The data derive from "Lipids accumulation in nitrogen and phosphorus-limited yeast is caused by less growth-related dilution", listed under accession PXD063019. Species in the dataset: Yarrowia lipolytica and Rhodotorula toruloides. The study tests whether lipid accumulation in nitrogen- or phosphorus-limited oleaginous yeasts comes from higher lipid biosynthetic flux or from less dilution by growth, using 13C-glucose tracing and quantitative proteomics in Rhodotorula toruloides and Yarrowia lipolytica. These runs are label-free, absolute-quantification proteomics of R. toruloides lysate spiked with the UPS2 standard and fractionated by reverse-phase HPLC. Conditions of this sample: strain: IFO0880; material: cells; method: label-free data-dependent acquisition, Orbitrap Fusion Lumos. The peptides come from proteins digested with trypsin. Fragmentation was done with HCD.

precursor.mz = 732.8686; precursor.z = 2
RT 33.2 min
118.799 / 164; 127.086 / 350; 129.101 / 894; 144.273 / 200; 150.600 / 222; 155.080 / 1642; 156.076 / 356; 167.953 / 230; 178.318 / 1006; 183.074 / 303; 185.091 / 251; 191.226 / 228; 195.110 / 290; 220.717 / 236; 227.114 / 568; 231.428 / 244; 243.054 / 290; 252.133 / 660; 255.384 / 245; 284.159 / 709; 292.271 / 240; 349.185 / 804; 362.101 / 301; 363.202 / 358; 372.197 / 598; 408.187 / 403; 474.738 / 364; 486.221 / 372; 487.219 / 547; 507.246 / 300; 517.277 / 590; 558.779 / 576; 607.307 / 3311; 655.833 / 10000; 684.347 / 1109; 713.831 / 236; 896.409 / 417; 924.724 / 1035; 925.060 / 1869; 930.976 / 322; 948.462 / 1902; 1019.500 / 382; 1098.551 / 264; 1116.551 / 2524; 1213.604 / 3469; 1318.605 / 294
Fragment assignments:
127.09,a2
129.10,y1-H2O
155.08,b2
185.09,int(PS)
195.11,int(PP)
252.13,b3
349.19,b4
363.20,int(PPPA)
474.74,y10 2+
507.25,y5
517.28,b6
558.78,y12 2+
607.31,y13 2+
655.83,y14 2+
684.35,y15 2+
948.46,y10
1019.50,y11
1098.55,b13-H2O
1116.55,b13
1213.60,y13
1318.61,b15
Interpretation: PGPPPAPSSGLGTSDK
ID confidence: secure, 99%
PTMs: none; Elemental formula: C63H101N17O23; Bond coverage: 9 of 15; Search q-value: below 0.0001; Neutral mass: 1463.723 Da; Order not fixed by the main ion series: P7-L11, G12-T13, S14-D15